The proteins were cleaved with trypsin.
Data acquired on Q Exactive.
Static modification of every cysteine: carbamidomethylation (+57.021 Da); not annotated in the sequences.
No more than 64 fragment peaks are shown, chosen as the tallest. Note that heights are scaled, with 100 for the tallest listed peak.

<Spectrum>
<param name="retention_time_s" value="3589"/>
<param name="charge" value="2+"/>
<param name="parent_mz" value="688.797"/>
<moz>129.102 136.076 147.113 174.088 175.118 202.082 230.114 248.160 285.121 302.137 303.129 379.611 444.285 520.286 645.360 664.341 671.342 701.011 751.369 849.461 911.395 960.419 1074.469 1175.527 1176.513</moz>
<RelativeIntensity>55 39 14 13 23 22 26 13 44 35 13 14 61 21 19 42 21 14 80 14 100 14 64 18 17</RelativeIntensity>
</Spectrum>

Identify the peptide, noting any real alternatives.
NSTYCSGSPFTR
Conf.: 99%

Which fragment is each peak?
- Y immonium, 136.076
- a2, 174.088
- y1, 175.118
- b2, 202.082
- b3-H2O, 285.121
- b3, 303.129
- y4, 520.286
- y6, 664.341
- y7, 751.369
- y8, 911.395
- y9, 1074.469
- y10, 1175.527

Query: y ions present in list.
y1, y4, y6, y7, y8, y9 and y10.

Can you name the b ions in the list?
b2 and b3.